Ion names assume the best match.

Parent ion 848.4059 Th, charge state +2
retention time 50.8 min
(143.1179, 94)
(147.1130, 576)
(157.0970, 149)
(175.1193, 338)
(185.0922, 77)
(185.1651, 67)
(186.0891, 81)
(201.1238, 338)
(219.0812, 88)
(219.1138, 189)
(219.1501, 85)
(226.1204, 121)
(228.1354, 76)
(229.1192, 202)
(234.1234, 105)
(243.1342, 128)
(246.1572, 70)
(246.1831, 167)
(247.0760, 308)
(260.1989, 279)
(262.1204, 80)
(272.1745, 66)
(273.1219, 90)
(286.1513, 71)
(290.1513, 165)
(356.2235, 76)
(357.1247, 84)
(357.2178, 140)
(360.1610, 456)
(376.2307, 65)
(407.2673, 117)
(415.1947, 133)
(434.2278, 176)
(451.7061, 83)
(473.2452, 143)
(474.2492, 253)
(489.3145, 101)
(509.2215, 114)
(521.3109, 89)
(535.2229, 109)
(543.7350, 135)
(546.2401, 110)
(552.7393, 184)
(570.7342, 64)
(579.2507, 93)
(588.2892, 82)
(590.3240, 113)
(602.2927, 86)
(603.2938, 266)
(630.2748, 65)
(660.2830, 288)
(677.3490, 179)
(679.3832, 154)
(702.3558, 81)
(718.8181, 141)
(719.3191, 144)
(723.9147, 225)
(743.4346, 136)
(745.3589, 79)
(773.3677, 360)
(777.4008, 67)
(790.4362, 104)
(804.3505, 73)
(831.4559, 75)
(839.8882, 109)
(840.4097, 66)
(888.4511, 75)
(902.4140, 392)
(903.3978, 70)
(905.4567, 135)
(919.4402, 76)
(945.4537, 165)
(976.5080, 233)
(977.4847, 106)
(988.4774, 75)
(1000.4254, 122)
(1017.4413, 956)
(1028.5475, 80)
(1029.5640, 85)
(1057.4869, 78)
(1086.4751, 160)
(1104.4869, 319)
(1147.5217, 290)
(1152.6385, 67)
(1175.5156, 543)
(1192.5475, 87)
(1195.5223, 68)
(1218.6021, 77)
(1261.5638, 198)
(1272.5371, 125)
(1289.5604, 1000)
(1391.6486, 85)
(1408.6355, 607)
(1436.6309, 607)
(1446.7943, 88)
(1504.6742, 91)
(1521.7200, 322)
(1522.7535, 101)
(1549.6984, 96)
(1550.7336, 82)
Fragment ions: 147.1130 y1, 260.1989 y2, 273.1219 int(SAN), 286.1513 b2, 407.2673 y3, 415.1947 b3, 451.7061 b7^2, 509.2215 b8^2, 521.3109 y4, 543.7350 b9-H2O^2, 546.2401 b4, 552.7393 b9^2, 579.2507 b10-H2O^2, 660.2830 b5, 679.3832 y6, 718.8181 b12^2, 719.3191 b12^2 M+1, 773.3677 b6, 839.8882 precursor-NH3^2, 902.4140 b7, 905.4567 y8-H2O, 1000.4254 b8-NH3, 1017.4413 b8, 1086.4751 b9-H2O, 1104.4869 b9, 1147.5217 a10, 1175.5156 b10, 1261.5638 a11, 1272.5371 b11-NH3, 1289.5604 b11, 1408.6355 a12, 1436.6309 b12, 1521.7200 y13-H2O, 1549.6984 b13
Plausible peptides:
#1 REEMNLEDSANFIK: 99%
Formula: C71H114N20O26S; Precursor error: +2.3 ppm; Matched intensity: 53%; Bond coverage: 12 of 13; Protein: Calcium-transporting ATPase (ATP2A2, A0A6J2BLV9); Location: 572-585; Species: Zalophus californianus; Residues whose order the peaks leave open: R1-E2

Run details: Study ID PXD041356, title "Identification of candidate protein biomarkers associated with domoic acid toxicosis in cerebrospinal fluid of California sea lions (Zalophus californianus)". The sample was prepared from Zalophus californianus. Recorded for this sample: material: cerebrospinal fluid; setting: stranded animals in rehabilitation, collected post-mortem. Proteolysis: trypsin. Acquisition was done on Orbitrap Fusion Lumos.